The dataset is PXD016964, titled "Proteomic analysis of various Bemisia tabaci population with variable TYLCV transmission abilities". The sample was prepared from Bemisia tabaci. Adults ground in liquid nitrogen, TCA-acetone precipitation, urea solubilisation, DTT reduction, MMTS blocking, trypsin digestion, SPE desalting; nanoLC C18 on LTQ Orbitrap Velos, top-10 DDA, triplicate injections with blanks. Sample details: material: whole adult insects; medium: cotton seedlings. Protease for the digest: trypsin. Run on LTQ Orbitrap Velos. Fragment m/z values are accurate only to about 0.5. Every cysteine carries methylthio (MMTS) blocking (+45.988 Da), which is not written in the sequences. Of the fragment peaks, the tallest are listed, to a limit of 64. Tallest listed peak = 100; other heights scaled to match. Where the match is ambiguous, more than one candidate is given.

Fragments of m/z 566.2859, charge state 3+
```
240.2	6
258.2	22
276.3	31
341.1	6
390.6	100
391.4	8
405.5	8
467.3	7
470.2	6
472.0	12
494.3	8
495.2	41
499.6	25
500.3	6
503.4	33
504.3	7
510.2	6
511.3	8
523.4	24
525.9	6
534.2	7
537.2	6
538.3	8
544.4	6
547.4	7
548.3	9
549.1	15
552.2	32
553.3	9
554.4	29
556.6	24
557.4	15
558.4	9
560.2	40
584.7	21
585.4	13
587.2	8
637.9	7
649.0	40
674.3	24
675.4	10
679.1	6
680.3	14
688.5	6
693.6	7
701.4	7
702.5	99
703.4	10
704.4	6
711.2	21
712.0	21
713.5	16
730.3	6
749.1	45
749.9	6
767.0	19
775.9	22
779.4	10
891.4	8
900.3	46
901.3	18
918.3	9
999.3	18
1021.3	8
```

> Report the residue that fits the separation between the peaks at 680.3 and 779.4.
Taking the difference yields 99.1, in agreement with valine (V), residue mass 99.1.

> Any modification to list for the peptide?
Modifications to report: none.

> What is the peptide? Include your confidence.
EAAEKYPEVKFEEK
Estimated confidence: firm

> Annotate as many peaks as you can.
258.2 [y2-H2O] | 276.3 [y2] | 390.6 [y9(3+) or y6(2+)] | 503.4 [y8(2+)] | 511.3 [b5-H2O] | 523.4 [y13(3+)] | 534.2 [y4-H2O] | 552.2 [y4] | 553.3 [y4 iso1] | 560.2 [precursor-H2O(3+)] | 584.7 [y9(2+)] | 637.9 [b11-H2O(2+)] | 649.0 [y10(2+)] | 674.3 [b6-H2O] | 675.4 [b6-H2O iso1] | 680.3 [y5] | 702.5 [b12-H2O(2+)] | 711.2 [b12(2+)] | 713.5 [y11(2+)] | 749.1 [y12(2+)] | 767.0 [b13-H2O(2+)] | 779.4 [y6] | 891.4 [y7-NH3] | 918.3 [b8]

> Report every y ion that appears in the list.
y2, y4, y5, y6, y8, y9, y10, y11, y12 and y13.

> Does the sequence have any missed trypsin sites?
The number of missed sites is 2: after K5 and K10.